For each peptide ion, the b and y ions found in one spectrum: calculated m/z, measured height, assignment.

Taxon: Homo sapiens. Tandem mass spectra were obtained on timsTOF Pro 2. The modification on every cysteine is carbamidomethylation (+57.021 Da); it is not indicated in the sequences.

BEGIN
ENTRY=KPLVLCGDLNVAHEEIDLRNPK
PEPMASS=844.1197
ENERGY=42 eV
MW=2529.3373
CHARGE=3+
276.199 74.9 = b5++ / 339.239 38.3 = b3 / 438.307 100.0 = b4 / 492.777 60.6 = y8++ / 551.392 57.1 = b5 / 557.299 46.9 = y9++
605.337 50.9 = b11++ / 625.828 82.3 = y10++ / 627.394 52.0 = y5 / 709.385 69.1 = b13++ / 710.881 35.4 = y12++ / 711.422 40.0 = b6
742.421 50.3 = y6 / 767.902 81.7 = y13++ / 773.906 73.7 = b14++ / 824.444 49.7 = y14++ / 838.427 36.6 = b15++ / 855.505 20.0 = y7
883.471 54.8 = b8 / 910.469 62.3 = y16++ / 952.483 62.8 = b17++ / 984.547 43.4 = y8 / 990.484 47.4 = y17++ / 1047.026 80.0 = y18++
1096.560 54.3 = y19++ / 1110.598 29.7 = b10 / 1113.590 53.7 = y9 / 1153.102 13.7 = y20++ / 1201.628 49.7 = y21++ / 1209.666 41.7 = b11
1280.703 33.7 = b12 / 1321.686 17.7 = y11
END

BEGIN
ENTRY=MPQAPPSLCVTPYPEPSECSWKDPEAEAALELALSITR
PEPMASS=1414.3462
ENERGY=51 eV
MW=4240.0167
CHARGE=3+
357.159 100.0 = b3 / 428.196 37.5 = b4 / 525.249 68.8 = b5 / 660.404 33.3 = y6 / 822.418 76.0 = b8 / 1081.517 40.6 = b10
END

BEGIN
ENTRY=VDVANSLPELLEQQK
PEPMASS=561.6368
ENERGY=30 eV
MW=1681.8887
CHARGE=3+
586.283 92.8 = b6 / 645.357 100.0 = y5 / 699.367 89.2 = b7 / 758.441 57.8 = y6 / 887.483 96.4 = y7 / 984.536 92.8 = y8
END

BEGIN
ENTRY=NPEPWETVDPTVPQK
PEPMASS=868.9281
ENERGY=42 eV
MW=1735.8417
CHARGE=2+
212.103 32.9 = b2 / 275.171 47.8 = y2 / 341.146 23.2 = b3 / 372.224 100.0 = y3 / 438.198 43.0 = b4 / 624.278 21.7 = b5
669.393 50.2 = y6 / 753.320 55.1 = b6 / 784.420 30.0 = y7 / 854.368 18.8 = b7 / 883.488 22.2 = y8 / 953.436 40.1 = b8
984.536 35.7 = y9 / 1068.463 36.2 = b9 / 1113.579 26.1 = y10 / 1299.658 26.1 = y11 / 1365.632 60.9 = b12 / 1396.711 43.0 = y12
END

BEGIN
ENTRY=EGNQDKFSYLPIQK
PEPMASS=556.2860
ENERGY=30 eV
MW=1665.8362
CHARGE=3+
275.171 73.2 = y2 / 388.255 46.3 = y3 / 485.308 52.8 = y4 / 544.200 24.4 = b5 / 562.329 92.7 = y9++ / 598.392 86.2 = y5
619.843 100.0 = y10++ / 640.301 33.3 = b11++ / 683.872 95.1 = y11++ / 740.893 73.2 = y12++ / 761.456 46.3 = y6 / 819.363 28.5 = b7
848.488 78.9 = y7 / 906.395 96.7 = b8 / 1182.543 56.9 = b10
END

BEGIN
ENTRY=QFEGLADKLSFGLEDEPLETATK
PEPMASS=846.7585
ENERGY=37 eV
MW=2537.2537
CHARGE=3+
248.160 47.6 = y2 / 276.134 35.5 = b2 / 380.216 69.9 = y7++ / 405.177 75.3 = b3 / 444.737 41.6 = y8++ / 462.198 50.0 = b4
502.251 67.5 = y9++ / 545.282 65.7 = b10++ / 549.288 81.3 = y5 / 566.772 61.4 = y10++ / 575.282 53.0 = b5 / 618.817 59.0 = b11++
623.314 51.8 = y11++ / 646.320 43.4 = b6 / 647.327 50.6 = b12++ / 662.372 22.3 = y6 / 703.869 39.8 = b13++ / 725.359 48.8 = y13++
759.425 100.0 = y7 / 761.346 43.4 = b7 / 768.391 79.5 = b14++ / 768.875 60.8 = y14++ / 825.417 44.6 = y15++ / 825.904 41.6 = b15++
888.467 62.6 = y8 / 889.441 21.1 = b8 / 889.465 56.0 = y16++ / 890.425 64.5 = b16++ / 946.978 71.1 = y17++ / 982.497 48.8 = y18++
1002.525 30.7 = b9 / 1003.494 87.9 = y9 / 1039.039 49.4 = y19++ / 1060.015 30.7 = b19++ / 1067.549 54.8 = y20++ / 1089.557 19.9 = b10
1132.071 28.9 = y21++ / 1132.537 51.2 = y10 / 1146.057 5.4 = b21++ / 1196.581 47.0 = b22++ / 1205.605 28.9 = y22++ / 1236.626 40.4 = b11
1293.647 31.3 = b12 / 1302.642 34.3 = y12 / 1449.711 30.7 = y13 / 1536.743 37.4 = y14
END

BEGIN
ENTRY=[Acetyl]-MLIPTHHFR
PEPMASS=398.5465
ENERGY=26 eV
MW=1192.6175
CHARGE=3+
287.142 49.1 = b2 / 298.656 100.0 = y4++ / 322.187 71.7 = y2 / 368.197 37.6 = b6++ / 397.706 48.0 = y6++ / 454.248 42.2 = y7++
459.246 42.8 = y3 / 596.305 41.0 = y4 / 697.353 43.4 = y5 / 794.406 48.6 = y6
END

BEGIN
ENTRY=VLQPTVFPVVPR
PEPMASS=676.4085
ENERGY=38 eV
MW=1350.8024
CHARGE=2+
213.160 15.1 = b2 / 272.172 14.7 = y2 / 341.218 19.4 = b3 / 371.240 25.2 = y3 / 470.309 27.3 = y4 / 567.361 63.1 = y5
638.387 12.2 = b6 / 714.430 41.4 = y6 / 785.456 10.9 = b7 / 813.498 24.5 = y7 / 914.546 29.6 = y8 / 1011.599 100.0 = y9
1139.657 11.9 = y10
END

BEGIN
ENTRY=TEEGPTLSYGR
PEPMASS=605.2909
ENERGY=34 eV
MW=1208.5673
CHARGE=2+
231.098 38.7 = b2 / 360.140 42.2 = b3 / 395.204 55.5 = y3 / 417.162 41.6 = b4 / 482.236 60.7 = y4 / 595.320 48.0 = y5
696.367 53.2 = y6 / 793.420 70.5 = y7 / 850.442 92.5 = y8 / 978.441 49.7 = b9 / 979.484 100.0 = y9 / 1108.527 24.9 = y10
END

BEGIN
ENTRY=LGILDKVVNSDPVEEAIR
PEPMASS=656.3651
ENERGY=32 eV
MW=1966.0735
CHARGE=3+
284.197 23.0 = b3 / 359.240 16.6 = y3 / 407.227 43.1 = y7++ / 419.773 43.5 = b8++ / 464.740 33.6 = y8++ / 476.795 49.8 = b9++
488.283 31.8 = y4 / 512.308 22.3 = b5 / 565.278 22.6 = y10++ / 577.824 34.3 = b11++ / 617.325 52.3 = y5 / 640.403 17.7 = b6
716.394 33.9 = y6 / 728.394 40.3 = y13++ / 739.471 13.4 = b7 / 740.406 11.7 = b14++ / 813.446 100.0 = y7 / 838.540 29.0 = b8
842.449 69.2 = y15++ / 898.991 31.1 = y16++ / 927.502 31.1 = y17++ / 928.473 14.8 = y8 / 952.583 32.2 = b9 / 1039.615 28.6 = b10
1129.548 20.5 = y10 / 1154.642 12.7 = b11 / 1228.617 7.8 = y11 / 1327.685 16.6 = y12
END

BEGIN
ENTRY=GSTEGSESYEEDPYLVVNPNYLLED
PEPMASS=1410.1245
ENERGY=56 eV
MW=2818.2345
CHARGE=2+
376.171 85.8 = y3 / 489.255 62.8 = y4 / 648.247 69.9 = b7 / 652.319 100.0 = y5 / 735.279 50.4 = b8 / 766.362 74.3 = y6
863.415 78.8 = y7 / 898.342 77.0 = b9 / 977.457 55.8 = y8 / 1027.385 79.6 = b10 / 1076.526 54.9 = y9 / 1156.428 36.3 = b11
1175.594 73.4 = y10 / 1271.455 73.4 = b12 / 1288.678 51.3 = y11 / 1531.571 58.4 = b14 / 1644.655 20.3 = b15
END

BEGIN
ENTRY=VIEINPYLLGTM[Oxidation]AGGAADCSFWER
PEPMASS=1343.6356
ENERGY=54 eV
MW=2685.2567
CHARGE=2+
455.286 52.4 = b4 / 490.241 53.2 = y3 / 569.329 92.9 = b5 / 829.445 44.4 = b7 / 942.529 46.0 = b8 / 999.399 29.4 = y7
1055.614 100.0 = b9 / 1198.495 48.4 = y10 / 1213.683 27.8 = b11 / 1616.835 40.5 = b16
END